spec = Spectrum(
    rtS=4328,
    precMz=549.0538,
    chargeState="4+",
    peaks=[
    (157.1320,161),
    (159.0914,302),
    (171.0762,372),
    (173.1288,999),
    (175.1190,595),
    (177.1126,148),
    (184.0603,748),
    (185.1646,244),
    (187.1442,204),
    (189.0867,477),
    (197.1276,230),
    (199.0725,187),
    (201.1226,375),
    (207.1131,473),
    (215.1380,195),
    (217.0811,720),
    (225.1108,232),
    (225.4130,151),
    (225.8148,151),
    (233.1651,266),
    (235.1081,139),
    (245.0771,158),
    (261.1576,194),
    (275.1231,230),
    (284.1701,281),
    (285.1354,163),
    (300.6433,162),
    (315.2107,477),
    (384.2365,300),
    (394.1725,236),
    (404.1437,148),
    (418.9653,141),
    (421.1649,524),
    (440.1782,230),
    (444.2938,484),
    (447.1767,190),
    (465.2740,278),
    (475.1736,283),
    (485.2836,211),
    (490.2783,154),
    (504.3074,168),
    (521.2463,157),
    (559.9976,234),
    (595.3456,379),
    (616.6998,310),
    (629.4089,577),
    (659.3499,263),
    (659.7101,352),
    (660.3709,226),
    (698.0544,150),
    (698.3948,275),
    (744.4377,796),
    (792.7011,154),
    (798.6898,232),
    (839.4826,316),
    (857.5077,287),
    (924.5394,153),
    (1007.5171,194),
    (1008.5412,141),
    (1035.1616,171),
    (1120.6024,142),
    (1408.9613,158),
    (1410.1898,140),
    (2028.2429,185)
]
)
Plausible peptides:
1. TDEGIAYRGLFIIDGKGVLR (confidence 0.90)
Mods: none; Chemical formula: C99H161N27O29; Monoisotopic mass: 2192.1954 Da; Mass error: -4.2 ppm; Protein: Peroxiredoxin-2 (PRDX2, P32119); Protein positions: 120-139; Neutral mass: 2192.186 Da; Order not shown by the fragments: G4-I5, A6-I12, G15-K16, G17-L19
Ions assigned: y1 175.1190 | y4 444.2938 | y6 629.4089 | y6 2+ 315.2107 | y7 744.4377 | y8 857.5077 | y15 2+ 839.4826 | y15 3+ 559.9976 | y17 2+ 924.5394 | y17 3+ 616.6998 | y18 3+ 659.7101 | y19 3+ 698.0544 | b2 217.0811 | b2-H2O 199.0725 | a2 189.0867 | int. YRGL 490.2783 | y19 3+ isotope 698.3948

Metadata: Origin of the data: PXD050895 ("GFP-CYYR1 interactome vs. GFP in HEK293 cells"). The sample was taken from Homo sapiens. Digestion enzyme: trypsin. Spectra were recorded on Q Exactive HF-X using HCD fragmentation.